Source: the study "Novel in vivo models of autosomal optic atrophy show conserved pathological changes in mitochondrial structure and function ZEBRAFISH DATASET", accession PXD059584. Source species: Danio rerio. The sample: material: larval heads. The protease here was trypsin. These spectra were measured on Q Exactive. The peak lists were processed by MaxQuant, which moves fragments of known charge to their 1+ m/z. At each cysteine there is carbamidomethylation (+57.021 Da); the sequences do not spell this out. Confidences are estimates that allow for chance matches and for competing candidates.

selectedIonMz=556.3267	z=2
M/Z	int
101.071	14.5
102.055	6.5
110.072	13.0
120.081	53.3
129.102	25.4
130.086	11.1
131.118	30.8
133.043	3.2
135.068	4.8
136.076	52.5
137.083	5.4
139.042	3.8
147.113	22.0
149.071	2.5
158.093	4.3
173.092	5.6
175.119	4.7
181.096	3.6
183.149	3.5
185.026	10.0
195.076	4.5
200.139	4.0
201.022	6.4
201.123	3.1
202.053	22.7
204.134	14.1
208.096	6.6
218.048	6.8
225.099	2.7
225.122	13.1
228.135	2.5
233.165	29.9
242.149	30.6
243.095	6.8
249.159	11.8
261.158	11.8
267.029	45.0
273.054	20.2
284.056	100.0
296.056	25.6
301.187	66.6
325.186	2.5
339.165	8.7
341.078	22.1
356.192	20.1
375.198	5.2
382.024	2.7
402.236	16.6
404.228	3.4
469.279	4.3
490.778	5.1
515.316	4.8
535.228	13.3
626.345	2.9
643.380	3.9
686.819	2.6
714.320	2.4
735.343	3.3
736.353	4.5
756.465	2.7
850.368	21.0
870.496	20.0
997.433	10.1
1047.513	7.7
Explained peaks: 147.11 = y(1) +K, 204.13 = y(2) +G, 301.19 = y(3) +P, 402.24 = y(4) +T, 515.32 = y(5) +L, 643.38 = y(6) +Q, 756.47 = y(7) +L, 870.50 = y(8) +N, 242.15 = b(2) +LQ, 356.19 = b(3) +N, 469.28 = b(4) +L, 129.10 = y(1)-H2O, 130.09 = y(1)-NH3, 249.16 = y(5)-H2O^2, 626.35 = y(6)-NH3, 490.78 = y(9)-H2O^2, 225.12 = b(2)-NH3, 339.17 = b(3)-NH3, 101.07 = imm(Q)
Putative peptide: LQNLQLTPGK
Assignment confidence: 99%
Calculated mass: 1110.6397 Da | Error: -0.8 ppm | Matched intensity: 33% | Backbone bonds with an ion: 8 of 9 | Source protein: Sterol carrier protein 2 (scp2a, Q6P4V5) | Protein positions: 526-535 | Species: Danio rerio